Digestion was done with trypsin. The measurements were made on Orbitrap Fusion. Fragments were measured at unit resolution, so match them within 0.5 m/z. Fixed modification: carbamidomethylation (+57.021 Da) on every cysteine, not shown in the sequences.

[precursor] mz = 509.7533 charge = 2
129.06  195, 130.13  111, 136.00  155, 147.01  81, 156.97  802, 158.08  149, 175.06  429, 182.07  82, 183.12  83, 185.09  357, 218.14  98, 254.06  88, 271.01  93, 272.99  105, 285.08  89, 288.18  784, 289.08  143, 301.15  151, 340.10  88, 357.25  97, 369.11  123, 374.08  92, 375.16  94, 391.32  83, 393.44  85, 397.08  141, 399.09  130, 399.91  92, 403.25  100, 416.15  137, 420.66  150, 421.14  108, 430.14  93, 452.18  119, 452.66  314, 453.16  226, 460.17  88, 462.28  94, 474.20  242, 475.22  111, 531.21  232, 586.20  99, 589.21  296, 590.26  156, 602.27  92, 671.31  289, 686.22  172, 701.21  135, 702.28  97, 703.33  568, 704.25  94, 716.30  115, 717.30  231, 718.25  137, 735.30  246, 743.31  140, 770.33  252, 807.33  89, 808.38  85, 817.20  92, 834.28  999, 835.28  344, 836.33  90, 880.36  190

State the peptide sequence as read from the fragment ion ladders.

The uncharged mass of the precursor at m/z 509.7533 (2+) is 1017.492 Da.

Beginning at water plus a proton (19.018), read the y ions from the C-terminus:
y1 175.06: +156.04 = R
y2 288.18: +113.12 = L/I
y3 403.25: +115.07 = D
y4 474.20: +70.95 = A
y5 589.21: +115.01 = D
y6 703.33: +114.12 = N
y7 834.28: +130.95 = M
Last y ion to whole peptide (MH+): 184.22 = a mass that would fit A + L/I, or P + S

b series read N-terminus first; origin at a proton (1.007):
b2 185.09: +184.08 = a mass that would fit A + L/I, or P + S
b4 430.14: +245.05 = a mass that would fit M + N

Together the steps give [gap 184.08]MNDADLR, with each open stretch written as its mass. L = Leu or Ile.

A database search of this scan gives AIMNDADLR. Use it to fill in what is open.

AI weighs 184.121, for the gap of 184.08.
The peptide's calculated mass is 1017.491 Da.

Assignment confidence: firm
Marked peaks:
mz,ion
834.28,y7
156.97,a2 or y1-H2O
288.18,y2
703.33,y6
175.06,y1
185.09,b2
835.28,y7 isotope
589.21,y5
474.20,y4
686.22,y6-NH3
403.25,y3
704.25,y6 isotope
430.14,b4